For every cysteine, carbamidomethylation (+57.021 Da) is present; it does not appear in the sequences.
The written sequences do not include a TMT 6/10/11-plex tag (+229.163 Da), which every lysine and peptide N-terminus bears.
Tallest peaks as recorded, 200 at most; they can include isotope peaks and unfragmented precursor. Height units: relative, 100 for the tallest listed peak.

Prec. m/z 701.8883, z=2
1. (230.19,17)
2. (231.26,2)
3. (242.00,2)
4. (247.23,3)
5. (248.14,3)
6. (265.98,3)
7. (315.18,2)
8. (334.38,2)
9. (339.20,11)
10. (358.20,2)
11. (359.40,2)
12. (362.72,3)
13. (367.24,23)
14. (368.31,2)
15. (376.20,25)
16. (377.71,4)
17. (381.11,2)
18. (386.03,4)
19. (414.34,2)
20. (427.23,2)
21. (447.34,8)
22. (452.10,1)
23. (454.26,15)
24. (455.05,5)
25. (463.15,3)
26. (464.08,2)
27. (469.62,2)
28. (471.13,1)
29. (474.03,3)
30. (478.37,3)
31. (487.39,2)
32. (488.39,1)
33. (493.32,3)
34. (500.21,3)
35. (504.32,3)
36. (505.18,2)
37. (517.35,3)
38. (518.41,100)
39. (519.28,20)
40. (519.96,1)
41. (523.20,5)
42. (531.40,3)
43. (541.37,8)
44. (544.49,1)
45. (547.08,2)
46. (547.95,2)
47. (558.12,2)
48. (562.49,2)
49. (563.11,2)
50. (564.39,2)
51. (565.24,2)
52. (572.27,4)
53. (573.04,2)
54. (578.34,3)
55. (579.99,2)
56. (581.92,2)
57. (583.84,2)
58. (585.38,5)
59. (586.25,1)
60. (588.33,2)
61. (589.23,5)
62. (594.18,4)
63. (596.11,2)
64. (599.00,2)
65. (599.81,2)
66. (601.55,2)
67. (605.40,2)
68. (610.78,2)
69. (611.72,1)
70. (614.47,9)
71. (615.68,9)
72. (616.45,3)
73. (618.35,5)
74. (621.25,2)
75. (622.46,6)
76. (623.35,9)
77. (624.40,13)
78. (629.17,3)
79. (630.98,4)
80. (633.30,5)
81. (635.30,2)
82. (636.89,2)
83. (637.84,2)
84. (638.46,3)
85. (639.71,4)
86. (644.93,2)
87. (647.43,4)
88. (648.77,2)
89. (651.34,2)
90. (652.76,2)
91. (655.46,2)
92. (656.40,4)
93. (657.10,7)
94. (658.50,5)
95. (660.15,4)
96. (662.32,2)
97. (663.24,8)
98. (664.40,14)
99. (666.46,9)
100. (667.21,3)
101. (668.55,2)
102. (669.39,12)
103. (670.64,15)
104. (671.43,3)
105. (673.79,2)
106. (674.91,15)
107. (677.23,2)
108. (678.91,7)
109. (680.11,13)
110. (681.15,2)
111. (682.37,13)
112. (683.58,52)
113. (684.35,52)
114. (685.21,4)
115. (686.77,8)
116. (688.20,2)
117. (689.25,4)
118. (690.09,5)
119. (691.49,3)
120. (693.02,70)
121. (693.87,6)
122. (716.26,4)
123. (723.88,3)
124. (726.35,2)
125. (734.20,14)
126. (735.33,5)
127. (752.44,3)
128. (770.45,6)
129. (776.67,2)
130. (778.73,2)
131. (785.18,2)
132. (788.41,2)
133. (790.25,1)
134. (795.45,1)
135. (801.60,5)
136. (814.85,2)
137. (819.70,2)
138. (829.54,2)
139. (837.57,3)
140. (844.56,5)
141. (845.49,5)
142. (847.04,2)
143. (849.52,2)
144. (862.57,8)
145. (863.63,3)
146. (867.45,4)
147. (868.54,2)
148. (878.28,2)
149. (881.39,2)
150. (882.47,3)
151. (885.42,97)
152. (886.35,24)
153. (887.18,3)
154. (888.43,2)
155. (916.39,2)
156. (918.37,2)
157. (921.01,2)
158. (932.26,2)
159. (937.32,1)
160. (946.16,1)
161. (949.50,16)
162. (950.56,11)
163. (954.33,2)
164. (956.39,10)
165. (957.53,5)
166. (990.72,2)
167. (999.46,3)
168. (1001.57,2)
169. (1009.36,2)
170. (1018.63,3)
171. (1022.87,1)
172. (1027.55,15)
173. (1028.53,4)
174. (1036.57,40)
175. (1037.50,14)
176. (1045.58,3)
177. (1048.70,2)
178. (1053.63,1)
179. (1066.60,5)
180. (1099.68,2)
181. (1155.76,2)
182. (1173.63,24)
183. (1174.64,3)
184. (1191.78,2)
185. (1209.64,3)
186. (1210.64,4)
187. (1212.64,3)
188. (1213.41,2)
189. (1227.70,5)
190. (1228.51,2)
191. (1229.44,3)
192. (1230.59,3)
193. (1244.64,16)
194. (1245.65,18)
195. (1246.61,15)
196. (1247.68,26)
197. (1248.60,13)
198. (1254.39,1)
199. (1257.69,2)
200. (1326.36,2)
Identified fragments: 376.20 y1, 447.34 y2, 518.41 y3, 633.30 y4, 862.57 y6, 949.50 y7, 1036.57 y8, 367.24 b1, 454.26 b2, 541.37 b3, 669.39 b4, 770.45 b5, 885.42 b6, 956.39 b7, 1027.55 b8, 844.56 y6-H2O, 845.49 y6-NH3, 1018.63 y8-H2O, 523.20 b3-H2O, 651.34 b4-H2O, 752.44 b5-H2O, 867.45 b6-H2O, 339.20 a1, 693.02 precursor-H2O²⁺, 368.31 b1 iso1, 519.28 y3 iso1, 863.63 y6 iso1, 868.54 b6-H2O iso1, 886.35 b6 iso1, 950.56 y7 iso1, 957.53 b7 iso1, 1028.53 b8 iso1, 1037.50 y8 iso1
Leading candidate: HSSQTDAAK
Certainty: firm
Could also be: none close
PTMs: only the fixed ones; Chemical formula: C53[13C]8H101N15[15N]2O20; Intensity explained: 43%; Bond coverage: 8 of 8; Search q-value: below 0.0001; Organism: Homo sapiens; Stretches of unproven order: none

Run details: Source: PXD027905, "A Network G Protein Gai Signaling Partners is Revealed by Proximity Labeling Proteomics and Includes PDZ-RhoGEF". Organism of origin: Homo sapiens. enzyme=trypsin. Instrument = Orbitrap Fusion; fragmentation = CID. Fragment m/z values are accurate only to about 0.5.